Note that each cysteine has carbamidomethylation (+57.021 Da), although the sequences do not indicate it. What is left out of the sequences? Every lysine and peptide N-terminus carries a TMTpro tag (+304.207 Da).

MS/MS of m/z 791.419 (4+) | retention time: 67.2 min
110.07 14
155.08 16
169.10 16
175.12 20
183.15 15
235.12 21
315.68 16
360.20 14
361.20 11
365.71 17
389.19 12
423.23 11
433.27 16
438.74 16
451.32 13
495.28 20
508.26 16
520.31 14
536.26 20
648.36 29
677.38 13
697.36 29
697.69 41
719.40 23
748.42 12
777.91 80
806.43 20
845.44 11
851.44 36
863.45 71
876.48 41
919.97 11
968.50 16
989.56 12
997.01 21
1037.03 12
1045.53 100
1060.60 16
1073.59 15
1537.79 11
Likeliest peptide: GASQASGPLPGPHFPLPGR[+14.0157]GEVWGPGYR
Assignment confidence: 0.30
Precursor neutral mass: 3161.647 Da
Peaks accounted for: 175.12 (y1); 777.91 (y14(2+)); 851.44 (y15(2+)); 919.97 (y16(2+)); 968.50 (y17(2+)); 997.01 (y18(2+)); 1045.53 (y19(2+)); 697.36 (y19(3+)); 433.27 (b2); 520.31 (b3); 648.36 (b4); 719.40 (b5); 806.43 (b6); 863.45 (b7); 1073.59 (b9); 1537.79 (y14-NH3); 1037.03 (y19-NH3(2+)); 845.44 (b7-H2O); 155.08 (internal GP); 235.12 (internal PH); 389.19 (internal PGPH); 536.26 (internal PGPHF); 110.07 (H immonium); 697.69 (y19(3+)+i)

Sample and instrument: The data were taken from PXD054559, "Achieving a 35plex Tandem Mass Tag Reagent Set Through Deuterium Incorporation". The material is from Homo sapiens. Experimental condition: material: cells. Proteolytic enzyme: trypsin. Fragmentation was carried out by HCD.